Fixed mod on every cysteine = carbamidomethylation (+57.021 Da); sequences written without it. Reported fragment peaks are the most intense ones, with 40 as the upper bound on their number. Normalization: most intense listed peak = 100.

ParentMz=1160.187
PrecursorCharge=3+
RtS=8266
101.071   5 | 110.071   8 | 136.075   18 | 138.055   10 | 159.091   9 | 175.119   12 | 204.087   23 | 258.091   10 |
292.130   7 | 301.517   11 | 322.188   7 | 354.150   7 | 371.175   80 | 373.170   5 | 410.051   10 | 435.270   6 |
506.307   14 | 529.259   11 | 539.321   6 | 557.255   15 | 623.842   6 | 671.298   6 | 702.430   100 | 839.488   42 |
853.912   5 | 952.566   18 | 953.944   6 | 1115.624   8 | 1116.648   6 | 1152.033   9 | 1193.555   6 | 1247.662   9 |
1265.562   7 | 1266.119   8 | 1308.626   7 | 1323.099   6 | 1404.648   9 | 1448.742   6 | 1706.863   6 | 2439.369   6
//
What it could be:
1. CPIWNYDGSSTYQAEGSNSDMYLHPVALFR	confident
PTMs: only the fixed ones
Monoisotopic mass: 3477.5394 Da
Share of listed intensity explained: 77%
Bonds covered: 18 of 29
Observed mass: 3477.539 Da
Cleavage: one end was not made by the enzyme
Order taken from the database: C1-P2, D7-S9, S10-Q13, A14-E15, G16-N18, S19-D20, P25-V26
Assigned peaks:
y1 175.119
y2 322.188
y3 435.270
y4 506.307
y6 702.430
y7 839.488
y8 952.566
y9 1115.624
y10 2+ 623.842
y12 1448.742
y15 2+ 853.912
y17 2+ 953.944
y21 2+ 1193.555
y24 2+ 1323.099
y25 2+ 1404.648
b2 258.091
b3 371.175
b4 557.255
b5 671.298
a4 529.259
int YQ 292.130
Imm-Q 101.071
Imm-H 110.071
Imm-Y 136.075
Imm-W 159.091

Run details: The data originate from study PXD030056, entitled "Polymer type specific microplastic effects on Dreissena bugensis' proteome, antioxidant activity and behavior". The sample was sourced from Dreissena rostriformis bugensis. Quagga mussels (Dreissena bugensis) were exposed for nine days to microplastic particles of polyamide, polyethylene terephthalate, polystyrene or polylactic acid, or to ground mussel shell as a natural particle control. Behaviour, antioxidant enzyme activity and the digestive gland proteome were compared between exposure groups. Conditions of this sample: material: digestive gland. The proteins underwent trypsin digestion. Measured on Q Exactive HF-X.